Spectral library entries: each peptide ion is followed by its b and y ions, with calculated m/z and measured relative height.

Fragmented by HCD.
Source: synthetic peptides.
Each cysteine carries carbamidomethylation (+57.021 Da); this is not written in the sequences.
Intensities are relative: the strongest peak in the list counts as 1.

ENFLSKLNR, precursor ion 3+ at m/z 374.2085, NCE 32
175.119 <0.15> [y1+]
244.093 <0.02> [b2+]
265.674 <0.14> [y4++]
289.162 <0.24> [y2+]
309.190 <0.48> [y5++]
365.732 <0.18> [y6++]
402.246 <1.00> [y3+]
439.266 <0.06> [y7++]
496.288 <0.01> [y8++]
530.341 <0.18> [y4+]
617.373 <0.58> [y5+]
730.457 <0.09> [y6+]

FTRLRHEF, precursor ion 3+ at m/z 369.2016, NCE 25
166.086 <0.13> [y1+]
337.708 <0.06> [b5++]
406.238 <0.32> [b6++]
429.241 <0.04> [y6++]
470.759 <0.35> [b7++]
479.764 <1.00> [y7++]
674.410 <0.08> [b5+]

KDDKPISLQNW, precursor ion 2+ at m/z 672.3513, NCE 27
205.097 <0.39> [y1+]
244.129 <0.26> [b2+]
319.140 <1.00> [y2+]
359.156 <0.31> [b3+]
392.714 <0.01> [b7++]
447.199 <0.20> [y3+]
449.256 <0.05> [b8++]
487.251 <0.77> [b4+]
513.285 <0.17> [b9++]
560.283 <0.05> [y4+]
570.306 <0.54> [b10++]
584.304 <0.06> [b5+]
647.315 <0.09> [y5+]
697.388 <0.39> [b6+]
784.420 <0.11> [b7+]
857.452 <0.25> [y7+]
897.504 <0.26> [b8+]
985.547 <0.05> [y8+]
1025.563 <0.48> [b9+]
1100.573 <0.08> [y9+]
1139.605 <0.08> [b10+]
1215.600 <0.03> [y10+]

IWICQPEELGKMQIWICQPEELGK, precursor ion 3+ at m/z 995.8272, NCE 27
147.113 <0.02> [y1+]
204.134 <0.07> [y2+]
300.171 <1.00> [b2+]
317.218 <0.09> [y3+]
413.255 <0.18> [b3+]
446.261 <0.06> [y4+]
537.268 <0.02> [y9++]
573.285 <0.06> [b4+]
630.308 <0.02> [y10++]
672.356 <0.37> [y6+]
701.344 <0.14> [b5+]
743.365 <0.01> [b12++]
798.397 <0.01> [b6+]
800.415 <0.08> [y7+]
807.394 <0.05> [b13++]
863.936 <0.05> [b14++]
880.447 <0.02> [y14++]
908.958 <0.08> [y15++]
927.439 <0.02> [b7+]
956.976 <0.03> [b15++]
960.445 <0.37> [y8+]
965.500 <0.05> [y16++]
1013.518 <0.01> [b16++]
1030.021 <0.04> [y17++]
1056.482 <0.06> [b8+]
1073.530 <0.24> [y9+]
1094.542 <0.03> [y18++]
1143.069 <0.71> [y19++]
1169.566 <0.04> [b9+]
1207.098 <0.05> [y20++]
1226.587 <0.02> [b10+]
1259.609 <0.35> [y10+]
1287.114 <0.31> [y21++]
1335.132 <0.03> [b21++]
1343.656 <0.30> [y22++]
1354.682 <0.01> [b11+]
1372.693 <0.08> [y11+]
1436.695 <0.02> [y23++]
1485.723 <0.03> [b12+]
1500.752 <0.05> [y12+]
1613.781 <0.07> [b13+]
1631.792 <0.04> [y13+]
1726.865 <0.02> [b14+]
1816.908 <0.02> [y15+]

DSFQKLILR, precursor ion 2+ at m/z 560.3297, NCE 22
175.119 <0.14> [y1+]
203.066 <0.03> [b2+]
288.203 <0.13> [y2+]
350.135 <0.04> [b3+]
385.766 <0.06> [y6++]
401.287 <0.16> [y3+]
459.300 <0.37> [y7++]
478.193 <0.09> [b4+]
502.816 <1.00> [y8++]
514.371 <0.29> [y4+]
606.288 <0.04> [b5+]
642.466 <0.26> [y5+]
719.372 <0.08> [b6+]
770.525 <0.17> [y6+]
832.456 <0.07> [b7+]
917.593 <0.04> [y7+]
945.540 <0.07> [b8+]

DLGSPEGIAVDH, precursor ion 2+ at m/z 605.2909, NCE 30
156.077 <0.10> [y1+]
229.118 <0.66> [b2+]
271.104 <0.14> [y2+]
286.140 <0.53> [b3+]
370.172 <0.11> [y3+]
373.172 <0.28> [b4+]
419.209 <0.82> [y8++]
441.209 <0.24> [y4+]
462.725 <0.09> [y9++]
554.293 <0.03> [y5+]
611.315 <0.24> [y6+]
740.357 <0.09> [y7+]
769.373 <0.02> [b8+]
837.410 <1.00> [y8+]
924.442 <0.07> [y9+]
981.464 <0.38> [y10+]

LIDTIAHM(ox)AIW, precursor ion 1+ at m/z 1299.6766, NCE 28
227.175 <0.02> [b2+]
318.181 <0.02> [y2+]
342.202 <0.02> [b3+]
443.250 <0.13> [b4+]
536.254 <0.03> [y4+]
556.334 <0.07> [b5+]
627.371 <0.17> [b6+]
673.313 <0.49> [y5+]
744.350 <0.26> [y6+]
764.430 <0.81> [b7+]
857.434 <0.05> [y7+]
911.466 <0.61> [b8+]
958.482 <0.08> [y8+]
982.503 <0.85> [b9+]
1073.508 <0.06> [y9+]
1095.587 <1.00> [b10+]

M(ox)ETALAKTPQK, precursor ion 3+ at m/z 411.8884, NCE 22
147.113 <0.17> [y1+]
237.140 <0.08> [y4++]
277.085 <0.12> [b2+]
301.187 <0.12> [y5++]
336.706 <0.50> [y6++]
372.224 <0.33> [y3+]
393.248 <0.33> [y7++]
428.766 <0.33> [y8++]
449.170 <0.08> [b4+]
473.272 <0.33> [y4+]
479.290 <1.00> [y9++]
543.811 <0.50> [y10++]
562.254 <0.08> [b5+]
601.367 <0.12> [y5+]
633.291 <0.04> [b6+]
672.404 <0.12> [y6+]

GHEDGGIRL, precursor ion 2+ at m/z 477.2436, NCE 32
132.102 <0.02> [y1+]
195.088 <1.00> [b2+]
288.203 <0.01> [y2+]
324.130 <0.17> [b3+]
411.696 <0.03> [b8++]
439.157 <0.04> [b4+]
448.733 <0.19> [y8++]
458.309 <0.02> [y4+]
515.330 <0.47> [y5+]
553.200 <0.02> [b6+]
630.357 <0.48> [y6+]
666.284 <0.02> [b7+]
759.400 <0.83> [y7+]

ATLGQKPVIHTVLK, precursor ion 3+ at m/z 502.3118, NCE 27
147.113 <0.14> [y1+]
173.092 <0.25> [b2+]
260.197 <0.06> [y2+]
343.198 <0.01> [b4+]
355.732 <0.03> [y6++]
359.265 <0.03> [y3+]
453.792 <0.06> [y8++]
460.313 <0.10> [y4+]
471.256 <0.02> [b5+]
517.840 <0.11> [y9++]
523.311 <0.05> [b10++]
573.835 <0.07> [b11++]
581.869 <0.03> [y10++]
597.372 <0.15> [y5+]
599.351 <0.01> [b6+]
610.380 <0.76> [y11++]
623.369 <0.09> [b12++]
666.922 <1.00> [y12++]
679.911 <0.09> [b13++]
710.456 <0.07> [y6+]
717.446 <0.15> [y13++]
795.472 <0.07> [b8+]
809.524 <0.02> [y7+]
906.577 <0.31> [y8+]
908.556 <0.07> [b9+]
1034.672 <0.03> [y9+]

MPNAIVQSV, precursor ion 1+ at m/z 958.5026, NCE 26
229.101 <0.15> [b2+]
333.177 <0.06> [y3+]
343.143 <0.14> [b3+]
414.181 <0.59> [b4+]
432.245 <0.07> [y4+]
527.265 <1.00> [b5+]
545.329 <0.13> [y5+]
616.366 <0.06> [y6+]
626.333 <0.84> [b6+]
730.409 <0.03> [y7+]
754.392 <1.00> [b7+]
827.462 <0.06> [y8+]

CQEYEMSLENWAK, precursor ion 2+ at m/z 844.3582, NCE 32
147.113 <0.15> [y1+]
218.150 <0.23> [y2+]
289.096 <1.00> [b2+]
404.229 <0.23> [y3+]
418.139 <0.80> [b3+]
518.272 <0.33> [y4+]
581.202 <0.12> [b4+]
647.315 <0.24> [y5+]
710.245 <0.08> [b5+]
760.399 <0.15> [y6+]
847.431 <0.45> [y7+]
978.471 <0.49> [y8+]
1107.514 <0.39> [y9+]
1270.577 <0.41> [y10+]
1399.620 <0.37> [y11+]

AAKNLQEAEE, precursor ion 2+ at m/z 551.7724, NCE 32
143.081 <0.13> [b2+]
148.060 <1.00> [y1+]
277.103 <0.20> [y2+]
348.140 <0.11> [y3+]
378.206 <0.24> [b7++]
385.219 <0.13> [b4+]
498.303 <0.30> [b5+]
605.241 <0.07> [y5+]
626.362 <0.31> [b6+]
755.405 <0.42> [b7+]
826.442 <0.37> [b8+]
955.484 <0.07> [b9+]
960.463 <0.15> [y8+]